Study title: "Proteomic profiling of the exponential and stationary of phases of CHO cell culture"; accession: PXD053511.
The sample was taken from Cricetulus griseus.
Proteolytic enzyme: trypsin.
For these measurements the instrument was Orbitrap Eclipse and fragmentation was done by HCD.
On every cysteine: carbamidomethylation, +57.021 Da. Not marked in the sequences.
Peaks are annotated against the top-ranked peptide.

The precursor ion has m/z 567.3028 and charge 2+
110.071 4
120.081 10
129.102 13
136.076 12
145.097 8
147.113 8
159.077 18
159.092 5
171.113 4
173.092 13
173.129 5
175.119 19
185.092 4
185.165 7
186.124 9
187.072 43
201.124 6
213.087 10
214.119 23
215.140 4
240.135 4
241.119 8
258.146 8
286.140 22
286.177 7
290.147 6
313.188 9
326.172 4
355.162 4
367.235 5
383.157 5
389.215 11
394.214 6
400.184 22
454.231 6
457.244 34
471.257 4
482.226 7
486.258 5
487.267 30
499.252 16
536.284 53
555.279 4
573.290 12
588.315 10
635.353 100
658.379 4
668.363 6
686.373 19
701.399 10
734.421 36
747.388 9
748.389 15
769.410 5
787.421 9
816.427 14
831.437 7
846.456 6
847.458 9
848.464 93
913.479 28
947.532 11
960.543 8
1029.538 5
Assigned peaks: 120.081 imm. F, 159.077 a2, 171.113 internal AV, 175.119 y1, 186.124 internal VN-CO, 187.072 b2, 214.119 internal VN, 258.146 a3, 286.140 b3, 290.147 y2, 313.188 internal VNV, 383.157 b4-NH3, 389.215 y3, 400.184 b4, 471.257 a5, 482.226 b5-NH3, 499.252 b5, 536.284 y4, 635.353 y5, 734.421 y6, 831.437 y7-NH3, 848.464 y7, 947.532 y8
Best match: DAVNVVFVDR, firm
Modifications: none
Monoisotopic mass: 1132.5877 Da
Error: +3.0 ppm
Matched intensity: 58%
Backbone bonds with an ion: 8 of 9
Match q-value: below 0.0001
Residues the ladder does not order: D1-A2